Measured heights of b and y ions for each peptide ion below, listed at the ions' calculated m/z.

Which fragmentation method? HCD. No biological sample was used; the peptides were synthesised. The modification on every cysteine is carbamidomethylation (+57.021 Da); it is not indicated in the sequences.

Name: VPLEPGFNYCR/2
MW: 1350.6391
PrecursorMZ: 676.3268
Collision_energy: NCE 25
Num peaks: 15
175.119 2 y1
197.128 12 b2
310.213 8 b3
439.255 41 b4
457.203 14 y7++
498.213 1 y3
521.724 3 y8++
612.256 3 y4
626.793 54 y10++
759.324 1 y5
816.346 4 y6
913.398 100 y7
1042.441 16 y8
1155.525 15 y9
1252.578 2 y10

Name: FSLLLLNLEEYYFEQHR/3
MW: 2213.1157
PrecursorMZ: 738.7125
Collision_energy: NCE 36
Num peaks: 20
175.119 53 y1
235.108 48 b2
348.192 28 b3
440.236 46 y3
461.276 8 b4
569.279 38 y4
574.360 3 b5
586.262 2 y8++
650.783 4 y9++
707.325 10 y10++
716.347 82 y5
764.347 8 y11++
820.889 4 y12++
877.431 3 y13++
879.411 100 y6
1042.474 88 y7
1171.517 78 y8
1300.559 72 y9
1413.643 24 y10
1527.686 20 y11

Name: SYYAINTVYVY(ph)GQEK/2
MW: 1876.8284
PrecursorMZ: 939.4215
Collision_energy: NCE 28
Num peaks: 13
251.103 29 b2
414.166 73 b3
461.235 10 y4
485.203 73 b4
598.287 9 b5
704.265 32 y5
803.333 28 y6
966.397 100 y7
1065.465 40 y8
1166.513 37 y9
1280.556 68 y10
1393.640 31 y11
1464.677 11 y12